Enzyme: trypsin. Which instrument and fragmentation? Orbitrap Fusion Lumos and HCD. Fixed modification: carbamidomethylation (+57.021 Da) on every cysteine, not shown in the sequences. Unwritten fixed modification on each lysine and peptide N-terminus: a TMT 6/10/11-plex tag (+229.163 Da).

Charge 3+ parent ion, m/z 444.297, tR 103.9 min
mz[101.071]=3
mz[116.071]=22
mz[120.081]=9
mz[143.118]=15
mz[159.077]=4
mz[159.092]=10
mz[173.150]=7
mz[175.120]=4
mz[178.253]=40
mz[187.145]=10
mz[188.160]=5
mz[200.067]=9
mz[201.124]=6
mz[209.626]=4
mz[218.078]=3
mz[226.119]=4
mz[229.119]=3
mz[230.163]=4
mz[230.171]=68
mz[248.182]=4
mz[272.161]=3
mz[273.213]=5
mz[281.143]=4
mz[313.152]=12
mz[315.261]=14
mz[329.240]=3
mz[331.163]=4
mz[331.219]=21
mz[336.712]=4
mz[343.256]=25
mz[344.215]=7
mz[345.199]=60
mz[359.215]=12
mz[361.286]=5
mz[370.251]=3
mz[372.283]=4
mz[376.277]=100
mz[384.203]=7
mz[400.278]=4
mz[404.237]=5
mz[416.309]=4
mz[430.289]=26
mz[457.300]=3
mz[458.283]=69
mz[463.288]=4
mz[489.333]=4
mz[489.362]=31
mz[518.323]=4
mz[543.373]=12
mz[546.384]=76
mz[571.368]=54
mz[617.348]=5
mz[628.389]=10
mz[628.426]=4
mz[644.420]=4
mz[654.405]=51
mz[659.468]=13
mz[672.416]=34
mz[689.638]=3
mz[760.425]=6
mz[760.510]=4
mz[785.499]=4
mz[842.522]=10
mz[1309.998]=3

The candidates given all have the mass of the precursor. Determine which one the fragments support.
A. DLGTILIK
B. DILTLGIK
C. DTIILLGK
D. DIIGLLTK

Pick B, DILTLGIK. In terms of matched b and y ions, the counts are 5 for A, 11 for B, 6 for C and 6 for D.

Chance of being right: 0.99
Interpreted peaks:
230.171 → whole tag
272.161 → int. TLG
345.199 → b1
376.277 → y1
430.289 → a2
458.283 → b2
489.362 → y2
543.373 → a3
546.384 → y3
571.368 → b3
644.420 → a4
654.405 → b4-18
659.468 → y4
672.416 → b4
760.510 → y5
785.499 → b5
842.522 → b6